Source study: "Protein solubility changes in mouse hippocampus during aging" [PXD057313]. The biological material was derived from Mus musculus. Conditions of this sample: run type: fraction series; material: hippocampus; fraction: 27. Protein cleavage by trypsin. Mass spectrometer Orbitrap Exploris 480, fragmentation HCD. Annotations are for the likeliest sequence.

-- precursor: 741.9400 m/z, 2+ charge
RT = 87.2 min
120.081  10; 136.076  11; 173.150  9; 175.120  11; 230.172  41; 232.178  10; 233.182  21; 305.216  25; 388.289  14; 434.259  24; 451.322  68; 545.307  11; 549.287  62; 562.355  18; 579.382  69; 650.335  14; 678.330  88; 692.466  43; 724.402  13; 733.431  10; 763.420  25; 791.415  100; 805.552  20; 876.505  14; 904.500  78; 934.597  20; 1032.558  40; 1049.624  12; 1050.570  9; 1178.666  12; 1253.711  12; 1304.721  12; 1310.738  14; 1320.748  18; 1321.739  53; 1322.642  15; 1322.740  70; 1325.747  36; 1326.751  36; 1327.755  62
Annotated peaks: 451.322 [y1 +K[+304.2071]]; 579.382 [y2 +Q]; 692.466 [y3 +I]; 805.552 [y4 +L]; 934.597 [y5 +E]; 1049.624 [y6 +D]; 434.259 [b1 +[+304.2071]-E]; 549.287 [b2 +D]; 678.330 [b3 +E]; 791.415 [b4 +L]; 904.500 [b5 +I]; 1032.558 [b6 +Q]; 562.355 [y2-17]; 650.335 [a3]; 763.420 [a4]; 876.505 [a5]; 733.431 [precursor-17^2+]; 305.216 [cleaved tag]
Sequences that fit:
  [+304.2071]-EDELIQK[+304.2071] (99%)
PTMs: a TMTpro tag on the N-terminus and a TMTpro tag on K7
Mass error: +4.6 ppm
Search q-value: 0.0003
Protein's organism: Mus musculus
Order not shown by the fragments: none